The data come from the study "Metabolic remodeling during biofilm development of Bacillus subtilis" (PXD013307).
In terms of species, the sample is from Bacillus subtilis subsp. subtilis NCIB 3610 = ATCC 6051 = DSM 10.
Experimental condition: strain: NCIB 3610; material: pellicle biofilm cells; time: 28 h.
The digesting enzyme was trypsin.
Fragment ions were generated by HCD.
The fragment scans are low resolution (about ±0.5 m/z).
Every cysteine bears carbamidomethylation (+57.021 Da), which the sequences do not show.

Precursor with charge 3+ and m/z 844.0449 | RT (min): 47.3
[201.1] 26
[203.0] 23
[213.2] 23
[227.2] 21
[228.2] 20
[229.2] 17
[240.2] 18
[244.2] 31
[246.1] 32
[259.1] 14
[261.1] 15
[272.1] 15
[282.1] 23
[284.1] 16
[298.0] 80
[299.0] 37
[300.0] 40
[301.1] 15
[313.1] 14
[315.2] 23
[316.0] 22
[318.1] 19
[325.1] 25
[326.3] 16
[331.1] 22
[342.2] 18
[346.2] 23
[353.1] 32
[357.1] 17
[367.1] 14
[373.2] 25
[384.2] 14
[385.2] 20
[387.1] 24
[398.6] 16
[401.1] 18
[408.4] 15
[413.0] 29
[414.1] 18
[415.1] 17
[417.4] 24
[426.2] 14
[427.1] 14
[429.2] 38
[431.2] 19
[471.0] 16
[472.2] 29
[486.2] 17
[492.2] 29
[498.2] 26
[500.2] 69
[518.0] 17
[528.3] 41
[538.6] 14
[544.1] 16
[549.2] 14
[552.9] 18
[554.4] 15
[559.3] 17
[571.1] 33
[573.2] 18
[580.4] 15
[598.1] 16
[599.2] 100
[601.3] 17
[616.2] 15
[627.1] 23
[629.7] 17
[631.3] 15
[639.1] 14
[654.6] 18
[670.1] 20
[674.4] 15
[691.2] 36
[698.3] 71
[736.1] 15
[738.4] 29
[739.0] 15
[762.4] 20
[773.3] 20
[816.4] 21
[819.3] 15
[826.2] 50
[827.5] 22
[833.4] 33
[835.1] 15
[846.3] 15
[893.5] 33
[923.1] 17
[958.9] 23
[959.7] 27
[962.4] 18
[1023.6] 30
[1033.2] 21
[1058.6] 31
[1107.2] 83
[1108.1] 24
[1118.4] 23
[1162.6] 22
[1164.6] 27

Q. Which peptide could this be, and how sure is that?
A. TTDPAEMFCSVEEAEAAGYRAPK 99%

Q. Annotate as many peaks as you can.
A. 244.2 [y2] | 315.2 [y3] | 691.2 [y6] | 762.4 [y7] | 833.4 [y8] | 962.4 [y9] | 1162.6 [y11] | 819.3 [y15++] | 1058.6 [y19++] | 1107.2 [y20++] | 1164.6 [y21++] | 203.0 [b2] | 318.1 [b3] | 486.2 [b5] | 300.0 [b3-H2O]

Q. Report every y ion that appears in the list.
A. y2, y3, y6, y7, y8, y9, y11, y15, y19, y20 and y21.

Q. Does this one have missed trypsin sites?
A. Cleavage was missed after R20, for a total of 1.

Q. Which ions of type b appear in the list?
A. b2, b3 and b5.